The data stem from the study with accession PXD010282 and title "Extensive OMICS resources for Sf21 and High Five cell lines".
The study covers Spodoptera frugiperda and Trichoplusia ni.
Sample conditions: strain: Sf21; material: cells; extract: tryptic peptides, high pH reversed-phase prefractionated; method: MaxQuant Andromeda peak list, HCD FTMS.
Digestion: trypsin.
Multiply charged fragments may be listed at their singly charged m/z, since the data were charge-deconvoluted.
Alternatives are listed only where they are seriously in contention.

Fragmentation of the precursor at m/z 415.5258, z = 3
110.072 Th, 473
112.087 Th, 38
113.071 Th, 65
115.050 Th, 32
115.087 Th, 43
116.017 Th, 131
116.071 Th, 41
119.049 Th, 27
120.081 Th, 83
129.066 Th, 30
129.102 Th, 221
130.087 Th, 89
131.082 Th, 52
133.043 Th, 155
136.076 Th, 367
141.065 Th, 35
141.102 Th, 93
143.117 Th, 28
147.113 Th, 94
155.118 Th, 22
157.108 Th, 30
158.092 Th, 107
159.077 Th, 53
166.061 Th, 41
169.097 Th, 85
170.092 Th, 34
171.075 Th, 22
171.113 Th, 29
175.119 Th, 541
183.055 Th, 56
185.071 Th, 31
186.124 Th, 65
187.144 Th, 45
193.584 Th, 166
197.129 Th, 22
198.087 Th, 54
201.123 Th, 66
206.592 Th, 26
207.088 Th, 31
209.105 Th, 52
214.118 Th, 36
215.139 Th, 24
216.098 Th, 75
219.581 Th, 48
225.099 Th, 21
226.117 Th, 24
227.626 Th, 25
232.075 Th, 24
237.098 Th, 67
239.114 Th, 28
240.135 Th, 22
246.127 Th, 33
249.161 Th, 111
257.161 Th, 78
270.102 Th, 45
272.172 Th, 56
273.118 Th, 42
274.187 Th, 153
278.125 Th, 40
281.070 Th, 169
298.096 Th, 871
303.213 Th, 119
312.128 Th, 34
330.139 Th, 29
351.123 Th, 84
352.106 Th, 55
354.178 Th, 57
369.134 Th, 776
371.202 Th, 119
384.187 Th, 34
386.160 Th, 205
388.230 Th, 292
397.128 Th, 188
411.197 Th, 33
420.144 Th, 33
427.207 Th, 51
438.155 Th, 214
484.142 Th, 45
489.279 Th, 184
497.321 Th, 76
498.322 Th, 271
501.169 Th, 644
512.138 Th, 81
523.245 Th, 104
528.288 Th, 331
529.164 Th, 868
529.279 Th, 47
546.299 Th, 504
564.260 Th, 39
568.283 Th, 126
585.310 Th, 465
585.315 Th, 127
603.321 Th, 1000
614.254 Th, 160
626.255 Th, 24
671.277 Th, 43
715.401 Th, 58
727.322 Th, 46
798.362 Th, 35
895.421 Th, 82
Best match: C[Carbamidomethyl]HAC[Carbamidomethyl]IGGTNVR, 0.99
Modifications: carbamidomethylation on C1 and carbamidomethylation on C4 | Precursor mass error: +0.4 ppm | Intensity explained: 63% | Order not shown by the fragments: C1-H2
Ions assigned:
175.119  y1+
274.187  y2+
388.230  y3+
489.279  y4+
546.299  y5+
603.321  y6+
298.096  b2+
369.134  b3+
185.071  b3++
529.164  b4+
157.108  y1-H2O+
158.092  y1-NH3+
257.161  y2-NH3+
371.202  y3-NH3+
528.288  y5-H2O+
585.310  y6-H2O+
351.123  b3-H2O+
133.043  a1+
270.102  a2+
501.169  a4+
115.050  int. GG
131.082  int. GT-CO
141.065  int. GT-H2O
143.117  int. IG-CO
159.077  int. GT
171.113  int. IG
186.124  int. NV-CO
198.087  int. TN-H2O
209.105  int. HA
214.118  int. NV
216.098  int. TN
232.075  int. AC[Carbamidomethyl]
273.118  int. GTN
330.139  int. GGTN
110.072  immonium H
112.087  immonium R-NH3